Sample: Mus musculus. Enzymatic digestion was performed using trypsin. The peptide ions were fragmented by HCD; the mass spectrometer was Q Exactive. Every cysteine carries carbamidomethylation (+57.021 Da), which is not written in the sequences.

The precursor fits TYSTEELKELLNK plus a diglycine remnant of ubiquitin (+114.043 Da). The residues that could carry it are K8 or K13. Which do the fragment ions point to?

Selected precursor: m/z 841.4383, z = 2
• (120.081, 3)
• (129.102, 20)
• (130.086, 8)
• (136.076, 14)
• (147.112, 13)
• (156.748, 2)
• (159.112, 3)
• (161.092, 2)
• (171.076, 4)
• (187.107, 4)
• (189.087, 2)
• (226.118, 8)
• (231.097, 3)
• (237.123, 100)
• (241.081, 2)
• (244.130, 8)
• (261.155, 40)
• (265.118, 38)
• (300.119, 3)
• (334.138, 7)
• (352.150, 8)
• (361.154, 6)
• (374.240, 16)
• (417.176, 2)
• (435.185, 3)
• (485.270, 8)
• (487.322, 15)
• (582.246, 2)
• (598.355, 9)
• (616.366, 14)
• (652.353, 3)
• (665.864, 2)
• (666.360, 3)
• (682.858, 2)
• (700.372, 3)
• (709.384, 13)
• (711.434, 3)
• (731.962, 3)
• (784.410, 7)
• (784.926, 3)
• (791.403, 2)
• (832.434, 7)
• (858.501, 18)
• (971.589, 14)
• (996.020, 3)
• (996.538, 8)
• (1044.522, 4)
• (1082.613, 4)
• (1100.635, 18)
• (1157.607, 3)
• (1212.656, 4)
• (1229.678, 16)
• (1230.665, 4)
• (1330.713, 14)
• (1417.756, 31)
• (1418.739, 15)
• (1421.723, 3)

The site turns out to be K8: TYSTEELK(gg)ELLNK. Take y(3) at 374.240, y(4) at 487.322 and y(5) at 616.366: this evidence fits K8 and not K13.

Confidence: confident
Fragment annotation: y(1)-18 (129.102), y(1)-17 (130.086), imm. Y (136.076), y(1) (147.112), int ST-28 (161.092), int ST-18 (171.076), int ST (189.087), int TE (231.097), a(2) (237.123), y(2)-17 (244.130), y(2) (261.155), b(2) (265.118), b(3)-18 (334.138), b(3) (352.150), y(3) (374.240), b(4)-18 (435.185), int ELK(gg) (485.270), y(4) (487.322), b(5) (582.246), y(5)-18 (598.355), y(5) (616.366), y(10)^2 (665.864), y(10)^2 13C (666.360), y(11)-18^2 (700.372), y(11)^2 (709.384), precursor-18^2 (832.434), y(6) (858.501), y(7) (971.589), y(8)-18 (1082.613), y(8) (1100.635), y(9)-17 (1212.656), y(9) (1229.678), y(10) (1330.713), y(11) (1417.756), b(11) (1421.723)